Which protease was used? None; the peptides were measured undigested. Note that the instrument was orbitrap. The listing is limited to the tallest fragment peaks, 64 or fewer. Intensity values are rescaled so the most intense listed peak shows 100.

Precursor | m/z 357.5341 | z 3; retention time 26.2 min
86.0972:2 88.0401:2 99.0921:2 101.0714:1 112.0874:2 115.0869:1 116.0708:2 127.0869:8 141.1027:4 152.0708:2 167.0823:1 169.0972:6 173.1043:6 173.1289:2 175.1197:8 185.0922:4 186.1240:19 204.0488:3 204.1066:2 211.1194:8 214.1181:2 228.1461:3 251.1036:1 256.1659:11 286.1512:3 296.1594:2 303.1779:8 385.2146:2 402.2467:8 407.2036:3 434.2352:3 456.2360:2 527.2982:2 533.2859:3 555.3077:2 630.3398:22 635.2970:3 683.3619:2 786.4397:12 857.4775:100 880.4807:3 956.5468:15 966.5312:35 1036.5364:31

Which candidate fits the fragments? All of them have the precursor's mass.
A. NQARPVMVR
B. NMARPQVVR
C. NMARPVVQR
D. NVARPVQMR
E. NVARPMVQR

E. Compare the matched b and y ions: 2 for A, 2 for B, 4 for C, 7 for D and 9 for E.

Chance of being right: 0.99
Peaks accounted for: immonium Q at 101.0714, immonium R-NH3 at 112.0874, y(1)+ at 175.1197, a(2)+ at 186.1240, b(2)+ at 214.1181, int AR at 228.1461, y(2)-NH3+ at 286.1512, y(2)+ at 303.1779, y(3)+ at 402.2467, int ARPM at 456.2360, y(4)+ at 533.2859, y(5)+ at 630.3398, y(6)+ at 786.4397, y(7)+ at 857.4775, y(8)+ at 956.5468